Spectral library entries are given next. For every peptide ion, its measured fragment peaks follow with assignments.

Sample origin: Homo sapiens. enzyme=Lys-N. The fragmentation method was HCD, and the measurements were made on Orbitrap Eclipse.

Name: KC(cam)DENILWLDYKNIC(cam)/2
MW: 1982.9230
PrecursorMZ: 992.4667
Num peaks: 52
129.102 999
130.168 93
133.044 83 imm(C(cam))
136.076 141 imm(Y)
175.209 80
175.840 83
179.048 291 y1
200.140 208 int NI-28
226.116 91
228.134 185 int NI
229.024 553
246.155 99
289.131 132 b2
292.131 126 y2
292.167 150 int YK
399.694 89
404.159 106 b3
519.148 117 int C(cam)DEN
519.296 97 int YKNI
534.272 285 y4
550.255 86
630.221 247 b5-17
634.318 177
697.334 248 y5
698.322 106
718.515 104
732.335 214 a6
743.310 157 b6-17
747.409 175
760.327 523 b6
812.364 177 y6
820.394 190
838.399 262 b13-17^2
845.418 154 a7
846.909 366 b13^2
856.393 119 b7-17
873.409 517 b7
889.452 130
889.951 174
900.455 102
903.442 165 b14^2
925.444 256 y7
933.476 155
1031.527 127
1059.492 441 b8
1111.523 267 y8
1112.542 146
1172.585 321 b9
1224.607 157 y9
1287.585 440 b10
1450.674 289 b11
1451.655 162
Reliability: firm